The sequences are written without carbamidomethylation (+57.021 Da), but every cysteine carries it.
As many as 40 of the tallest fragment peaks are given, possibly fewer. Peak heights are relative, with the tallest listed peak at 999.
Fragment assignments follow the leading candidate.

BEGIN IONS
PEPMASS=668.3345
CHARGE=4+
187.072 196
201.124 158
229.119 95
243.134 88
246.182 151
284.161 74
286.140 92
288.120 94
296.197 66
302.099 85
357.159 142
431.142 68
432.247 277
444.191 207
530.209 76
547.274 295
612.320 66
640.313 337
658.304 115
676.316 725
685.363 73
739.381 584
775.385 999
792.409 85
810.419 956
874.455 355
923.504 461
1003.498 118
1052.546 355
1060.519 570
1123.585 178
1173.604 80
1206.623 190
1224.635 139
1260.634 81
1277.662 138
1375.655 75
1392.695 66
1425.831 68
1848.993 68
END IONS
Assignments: 187.072 int AD; 201.124 int SL; 229.119 int EV; 243.134 int LE; 246.182 y2; 284.161 b3; 286.140 int GEV; 288.120 int TAD; 296.197 int PVV; 302.099 int EDG; 357.159 int PVC; 431.142 int EDGE; 432.247 y4; 444.191 b4; 547.274 y5; 612.320 a6; 640.313 b6; 658.304 y6-H2O; 676.316 y6; 739.381 b7; 775.385 y7; 792.409 b8-H2O; 810.419 b8; 874.455 y8; 923.504 b9; 1003.498 y9; 1052.546 b10; 1060.519 y10; 1123.585 b11; 1173.604 y11; 1206.623 b12-H2O; 1224.635 b12; 1260.634 y12; 1277.662 b13-H2O; 1375.655 y13; 1392.695 b14-H2O
Best candidate: SPVCPVVALEATADSLGEVVEDGEVK - near certain
Formula: C114H188N28O43S
Mass error: -0.6 ppm
Share of listed intensity explained: 97%
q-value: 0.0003
Source protein: Glucose-specific phosphotransferase enzyme IIA component (crr, A0ABY3ZB41)
Precursor neutral mass: 2669.309 Da
Order not fixed by the main ion series: S1-V3, P5-V6, G23-E24, V25-K26

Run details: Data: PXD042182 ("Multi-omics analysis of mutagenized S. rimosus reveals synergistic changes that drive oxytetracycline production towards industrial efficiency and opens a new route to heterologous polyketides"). organism=Streptomyces rimosus subsp. rimosus. The sample: material: cells. The proteins had been digested by trypsin. Mass spectrometer: Q Exactive HF. Processing: isotope clusters collapsed and converted to charge 1; other peaks left as measured.